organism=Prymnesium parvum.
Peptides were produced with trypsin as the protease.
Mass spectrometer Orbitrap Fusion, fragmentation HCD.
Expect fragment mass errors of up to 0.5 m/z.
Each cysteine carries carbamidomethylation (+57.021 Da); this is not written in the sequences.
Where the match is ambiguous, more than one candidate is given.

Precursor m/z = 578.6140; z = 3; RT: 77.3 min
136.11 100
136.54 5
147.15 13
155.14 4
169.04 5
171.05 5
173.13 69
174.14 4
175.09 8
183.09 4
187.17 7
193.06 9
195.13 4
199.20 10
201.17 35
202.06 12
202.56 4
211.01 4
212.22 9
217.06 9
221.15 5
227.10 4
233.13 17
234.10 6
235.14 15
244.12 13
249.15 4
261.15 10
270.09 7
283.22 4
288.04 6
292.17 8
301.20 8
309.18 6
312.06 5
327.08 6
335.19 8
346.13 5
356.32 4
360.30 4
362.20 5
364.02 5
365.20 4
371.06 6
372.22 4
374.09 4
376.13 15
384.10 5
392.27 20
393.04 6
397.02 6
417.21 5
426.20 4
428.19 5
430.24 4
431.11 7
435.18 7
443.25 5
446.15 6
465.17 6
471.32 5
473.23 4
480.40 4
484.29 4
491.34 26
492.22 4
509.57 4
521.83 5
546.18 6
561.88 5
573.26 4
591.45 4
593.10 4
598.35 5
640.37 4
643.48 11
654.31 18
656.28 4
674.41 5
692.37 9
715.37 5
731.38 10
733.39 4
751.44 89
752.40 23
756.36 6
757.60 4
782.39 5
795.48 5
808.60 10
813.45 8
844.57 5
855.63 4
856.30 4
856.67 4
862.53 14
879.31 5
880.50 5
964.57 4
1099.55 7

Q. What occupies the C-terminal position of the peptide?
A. Lysine, K.

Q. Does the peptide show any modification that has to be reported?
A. No modifications to list.

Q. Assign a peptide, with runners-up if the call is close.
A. TVFSEAGYQPYVGSTK (firm)

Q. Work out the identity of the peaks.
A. 136.11: immonium Y | 147.15: y1 | 173.13: a2 | 201.17: b2 | 335.19: y3 | 392.27: y4 | 417.21: b4-H2O | 435.18: b4 | 491.34: y5 | 521.83: y9++ | 654.31: y6 | 692.37: b7 | 733.39: y7-H2O | 751.44: y7 | 752.40: y7 isotope | 1099.55: y10

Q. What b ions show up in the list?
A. b2, b4 and b7.